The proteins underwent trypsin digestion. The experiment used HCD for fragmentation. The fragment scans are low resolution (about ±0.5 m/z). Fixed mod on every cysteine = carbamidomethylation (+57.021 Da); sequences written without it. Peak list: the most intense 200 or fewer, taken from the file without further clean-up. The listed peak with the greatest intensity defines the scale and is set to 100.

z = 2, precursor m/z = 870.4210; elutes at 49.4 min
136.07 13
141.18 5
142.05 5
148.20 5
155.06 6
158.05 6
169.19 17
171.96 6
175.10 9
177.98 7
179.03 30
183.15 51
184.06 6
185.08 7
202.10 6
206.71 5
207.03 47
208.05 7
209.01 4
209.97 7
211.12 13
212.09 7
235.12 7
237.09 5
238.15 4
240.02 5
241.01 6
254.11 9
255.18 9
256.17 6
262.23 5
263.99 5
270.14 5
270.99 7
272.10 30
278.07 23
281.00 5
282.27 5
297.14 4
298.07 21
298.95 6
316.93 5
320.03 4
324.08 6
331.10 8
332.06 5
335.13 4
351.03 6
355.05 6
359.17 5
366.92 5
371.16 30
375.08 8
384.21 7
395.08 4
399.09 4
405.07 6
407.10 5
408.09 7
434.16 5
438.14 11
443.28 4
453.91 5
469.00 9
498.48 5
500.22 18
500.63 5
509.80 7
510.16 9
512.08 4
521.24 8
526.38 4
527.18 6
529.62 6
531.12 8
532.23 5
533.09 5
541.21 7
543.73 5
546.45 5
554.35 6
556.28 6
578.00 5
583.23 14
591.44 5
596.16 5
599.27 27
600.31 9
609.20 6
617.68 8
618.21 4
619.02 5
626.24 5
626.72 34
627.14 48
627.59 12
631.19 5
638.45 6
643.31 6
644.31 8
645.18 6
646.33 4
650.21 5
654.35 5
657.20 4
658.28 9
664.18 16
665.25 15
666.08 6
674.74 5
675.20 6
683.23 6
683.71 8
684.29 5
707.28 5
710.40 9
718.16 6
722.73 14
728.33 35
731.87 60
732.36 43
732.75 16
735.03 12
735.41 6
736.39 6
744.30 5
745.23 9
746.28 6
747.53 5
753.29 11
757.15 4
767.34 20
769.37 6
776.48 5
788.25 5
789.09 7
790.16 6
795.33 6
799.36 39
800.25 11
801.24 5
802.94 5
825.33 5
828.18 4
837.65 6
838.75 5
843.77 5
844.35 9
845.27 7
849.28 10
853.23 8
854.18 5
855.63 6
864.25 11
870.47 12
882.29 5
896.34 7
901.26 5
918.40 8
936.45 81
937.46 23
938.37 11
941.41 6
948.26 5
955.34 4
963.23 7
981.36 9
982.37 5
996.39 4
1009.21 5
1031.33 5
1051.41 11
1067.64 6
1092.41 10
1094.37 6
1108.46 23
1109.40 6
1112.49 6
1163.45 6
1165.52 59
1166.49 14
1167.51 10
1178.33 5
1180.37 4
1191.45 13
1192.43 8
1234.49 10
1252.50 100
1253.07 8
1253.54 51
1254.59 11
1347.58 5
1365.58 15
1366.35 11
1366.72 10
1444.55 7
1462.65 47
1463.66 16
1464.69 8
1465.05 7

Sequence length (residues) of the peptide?
Residue count: 16.

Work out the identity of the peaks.
175.10 -> y1, 272.10 -> y2, 371.16 -> y3, 500.22 -> y4, 599.27 -> y5, 728.33 -> y6, 799.36 -> y7, 936.45 -> y8, 1051.41 -> y9, 1108.46 -> y10, 1165.52 -> y11, 583.23 -> y11(2+), 1252.50 -> y12, 627.14 -> y12(2+), 1365.58 -> y13, 1462.65 -> y14, 731.87 -> y14(2+), 767.34 -> y15(2+), 207.03 -> b1, 278.07 -> b2, 375.08 -> b3, 941.41 -> b9, 158.05 -> y1-17, 254.11 -> y2-18, 710.40 -> y6-18, 918.40 -> y8-18, 1234.49 -> y12-18, 1347.58 -> y13-18, 179.03 -> a1, 136.07 -> Y immonium, 600.31 -> y5 13C, 800.25 -> y7 13C, 937.46 -> y8 13C, 1109.40 -> y10 13C, 1166.49 -> y11 13C, 1463.66 -> y14 13C

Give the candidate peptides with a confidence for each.
1. (+43.01)-YAPISGGDHAEVEVPR (high)

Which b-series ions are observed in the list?
b1, b2, b3 and b9.